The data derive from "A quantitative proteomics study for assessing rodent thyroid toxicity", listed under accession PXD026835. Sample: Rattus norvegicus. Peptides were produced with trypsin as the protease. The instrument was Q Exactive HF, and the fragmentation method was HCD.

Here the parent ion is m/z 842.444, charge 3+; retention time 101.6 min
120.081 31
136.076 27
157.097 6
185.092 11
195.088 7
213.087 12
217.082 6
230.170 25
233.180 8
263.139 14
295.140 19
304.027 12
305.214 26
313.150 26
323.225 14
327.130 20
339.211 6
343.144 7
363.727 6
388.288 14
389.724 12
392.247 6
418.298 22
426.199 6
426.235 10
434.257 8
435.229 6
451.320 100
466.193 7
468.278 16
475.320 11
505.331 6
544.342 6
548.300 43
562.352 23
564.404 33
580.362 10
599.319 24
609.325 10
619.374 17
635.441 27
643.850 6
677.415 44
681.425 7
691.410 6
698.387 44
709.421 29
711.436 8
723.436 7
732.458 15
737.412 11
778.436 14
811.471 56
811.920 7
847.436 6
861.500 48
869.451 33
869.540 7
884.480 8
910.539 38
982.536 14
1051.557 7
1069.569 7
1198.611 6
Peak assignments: 451.320 = y1 +K(+304.21); 564.404 = y2 +L; 635.441 = y3 +A; 869.540 = y5 +SF; 418.298 = b1 +(+304.21)-L; 475.320 = b2 +G; 562.352 = b3 +S; 709.421 = b4 +F; 869.451 = b5 +C(+57.02); 982.536 = b6 +L; 1069.569 = b7 +S; 1198.611 = b8 +E; 544.342 = b3-H2O; 691.410 = b4-H2O; 1051.557 = b7-H2O; 681.425 = a4; 120.081 = immonium F; 305.214 = tag ion
Best match: (+304.21)-LGSFC(+57.02)LSEAGAGSDSFALK(+304.21) (very high)
Elemental formula: C99[13C]14H179N23[15N]4O35S | Calculated mass: 2524.3129 Da | Share of listed intensity explained: 35% | Protein match: Short/branched chain specific acyl-CoA dehydrogenase, mitochondrial (Acadsb, P70584) | Location: 171-189 | Taxon: Rattus norvegicus | Order not fixed by the main ion series: A9-D14, S15-F16